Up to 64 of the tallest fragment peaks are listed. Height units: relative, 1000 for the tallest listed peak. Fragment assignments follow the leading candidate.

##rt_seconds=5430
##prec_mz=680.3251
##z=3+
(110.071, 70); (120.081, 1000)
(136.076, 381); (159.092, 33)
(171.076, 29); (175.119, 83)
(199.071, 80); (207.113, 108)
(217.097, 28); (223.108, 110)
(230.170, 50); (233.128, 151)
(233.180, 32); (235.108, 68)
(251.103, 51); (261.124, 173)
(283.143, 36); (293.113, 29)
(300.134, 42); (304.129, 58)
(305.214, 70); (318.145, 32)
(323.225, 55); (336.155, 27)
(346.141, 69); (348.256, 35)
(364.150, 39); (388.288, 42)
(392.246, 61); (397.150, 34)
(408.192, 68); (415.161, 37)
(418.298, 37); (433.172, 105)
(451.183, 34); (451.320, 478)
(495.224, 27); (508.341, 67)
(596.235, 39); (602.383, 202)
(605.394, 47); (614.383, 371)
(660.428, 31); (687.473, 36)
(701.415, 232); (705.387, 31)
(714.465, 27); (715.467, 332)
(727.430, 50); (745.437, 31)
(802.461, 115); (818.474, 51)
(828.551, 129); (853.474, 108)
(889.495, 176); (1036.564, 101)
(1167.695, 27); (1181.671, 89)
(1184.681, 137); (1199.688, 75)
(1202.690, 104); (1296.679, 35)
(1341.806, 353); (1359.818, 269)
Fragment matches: 451.320 is y_1 +K[TMTpro], 614.383 is y_2 +Y, 701.415 is y_3 +S, 802.461 is y_4 +T, 889.495 is y_5 +S, 1036.564 is y_6 +F, 1296.679 is y_8 +PY, 364.150 is b_3 +[Acetyl]-SSF, 451.183 is b_4 +S, 199.071 is b_2-H2O, 346.141 is b_3-H2O, 433.172 is b_4-H2O, 596.235 is b_5-H2O, 336.155 is a_3, 207.113 is internal SF-CO, 217.097 is internal SF-H2O, 223.108 is internal SY-CO, 233.128 is internal PY-CO, 235.108 is internal SF, 251.103 is internal SY, 261.124 is internal PY, 293.113 is internal YE, 408.192 is internal PYF, 495.224 is internal PYFS, 120.081 is imm F, 136.076 is imm Y, 305.214 is intact tag
Peptide call: [Acetyl]-SSFSYEPYFSTSYK[TMTpro] (99%)
Modified residues: acetylation on the N-terminus and a TMTpro tag on K14 | Chemical formula: C90[13C]7H132N16[15N]2O30 | Error: +0.1 ppm | Intensity explained: 58% | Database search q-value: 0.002 | Stretches of unproven order: S1-F3, Y5-E6, P7-Y8

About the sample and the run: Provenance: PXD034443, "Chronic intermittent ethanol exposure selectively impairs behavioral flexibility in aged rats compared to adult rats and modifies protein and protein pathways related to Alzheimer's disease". The material is from Rattus norvegicus. The sample: material: hippocampus; time: aged (70 weeks old at start); tmt mix: ethanol gavage and water gavage rats; fraction: 11. Protease used: trypsin. Instrument used: Q Exactive HF.